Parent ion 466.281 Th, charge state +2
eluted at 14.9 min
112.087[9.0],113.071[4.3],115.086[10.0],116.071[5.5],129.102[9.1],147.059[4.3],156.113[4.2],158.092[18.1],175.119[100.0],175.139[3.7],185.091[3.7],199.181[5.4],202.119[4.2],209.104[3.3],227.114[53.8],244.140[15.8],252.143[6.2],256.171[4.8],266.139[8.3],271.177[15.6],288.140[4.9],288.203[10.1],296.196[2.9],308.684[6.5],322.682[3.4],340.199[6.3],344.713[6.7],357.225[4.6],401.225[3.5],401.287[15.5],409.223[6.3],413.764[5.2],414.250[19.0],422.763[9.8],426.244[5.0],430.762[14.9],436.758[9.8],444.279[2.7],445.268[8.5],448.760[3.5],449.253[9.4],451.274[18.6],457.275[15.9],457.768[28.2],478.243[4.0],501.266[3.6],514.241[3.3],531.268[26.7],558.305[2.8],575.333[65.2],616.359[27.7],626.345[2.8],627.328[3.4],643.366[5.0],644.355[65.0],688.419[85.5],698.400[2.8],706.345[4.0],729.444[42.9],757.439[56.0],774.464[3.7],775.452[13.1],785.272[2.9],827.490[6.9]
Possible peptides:
1) SRIC[+71.0371]IIR (fairly high, 90%)
Modifications: propionamide on C4 | Elemental formula: C39H74N14O10S | Bonds covered: 6 of 6 | Observed mass: 930.547 Da | Order not shown by the fragments: none
Peaks accounted for: [(112.087, "imm(R-NH3)"), (158.092, "y1-NH3"), (175.119, "y1"), (227.114, "b2-NH3"), (244.140, "b2"), (266.139, "b4²⁺"), (271.177, "y2-NH3"), (288.140, "int. IC[+71.0371]"), (288.203, "y2"), (322.682, "b5²⁺"), (340.199, "b3-NH3"), (344.713, "y5²⁺"), (357.225, "b3"), (401.225, "int. IC[+71.0371]I"), (401.287, "y3"), (414.250, "y6-NH3²⁺"), (422.763, "y6²⁺"), (457.275, "parent-H2O²⁺"), (457.768, "parent-NH3²⁺"), (514.241, "b4-NH3"), (531.268, "b4"), (558.305, "y4-NH3"), (575.333, "y4"), (616.359, "a5"), (626.345, "b5-H2O"), (627.328, "b5-NH3"), (644.355, "b5"), (688.419, "y5"), (729.444, "a6"), (757.439, "b6"), (827.490, "y6-NH3")]

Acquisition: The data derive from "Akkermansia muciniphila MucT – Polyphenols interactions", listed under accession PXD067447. The sample was prepared from Akkermansia muciniphila ATCC BAA-835. Experimental condition: strain: MucT (ATCC BAA-835); material: cells; medium: basal medium; treatment: vehicle control; time: 12 h. The protease used was trypsin. The measurements used Orbitrap Exploris 480 as the mass spectrometer and HCD for fragmentation.